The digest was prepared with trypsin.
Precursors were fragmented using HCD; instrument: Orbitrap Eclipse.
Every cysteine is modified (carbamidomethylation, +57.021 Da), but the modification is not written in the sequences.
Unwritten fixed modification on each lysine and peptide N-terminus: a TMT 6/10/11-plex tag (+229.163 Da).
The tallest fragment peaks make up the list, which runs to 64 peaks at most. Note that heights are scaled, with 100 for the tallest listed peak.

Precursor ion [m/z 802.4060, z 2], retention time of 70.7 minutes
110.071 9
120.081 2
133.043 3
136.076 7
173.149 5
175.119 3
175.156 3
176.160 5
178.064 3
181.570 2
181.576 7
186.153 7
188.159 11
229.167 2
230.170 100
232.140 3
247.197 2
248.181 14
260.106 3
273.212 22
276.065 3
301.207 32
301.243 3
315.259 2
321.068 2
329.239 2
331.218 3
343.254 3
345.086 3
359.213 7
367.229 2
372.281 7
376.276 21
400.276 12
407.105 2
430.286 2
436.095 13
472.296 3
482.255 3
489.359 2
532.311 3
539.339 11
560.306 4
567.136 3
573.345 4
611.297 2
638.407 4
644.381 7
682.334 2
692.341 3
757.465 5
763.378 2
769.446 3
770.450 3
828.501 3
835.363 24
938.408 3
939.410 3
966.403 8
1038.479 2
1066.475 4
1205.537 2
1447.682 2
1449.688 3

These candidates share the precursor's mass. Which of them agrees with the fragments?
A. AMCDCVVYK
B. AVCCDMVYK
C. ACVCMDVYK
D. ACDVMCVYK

Answer: B

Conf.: secure, 99%
Assigned peaks:
| m/z | ion |
|---|---|
| 133.043 | Imm-C(cam) |
| 136.076 | Imm-Y |
| 230.170 | whole tag |
| 273.212 | a1 |
| 301.207 | b1 |
| 372.281 | a2 |
| 376.276 | y1 |
| 400.276 | b2 |
| 407.105 | internal-CDM |
| 436.095 | internal-CCD |
| 532.311 | a3 |
| 539.339 | y2 |
| 560.306 | b3 |
| 567.136 | internal-CCDM |
| 638.407 | y3 |
| 769.446 | y4 |
| 835.363 | b5 |
| 938.408 | a6 |
| 939.410 | a6 isotope |
| 966.403 | b6 |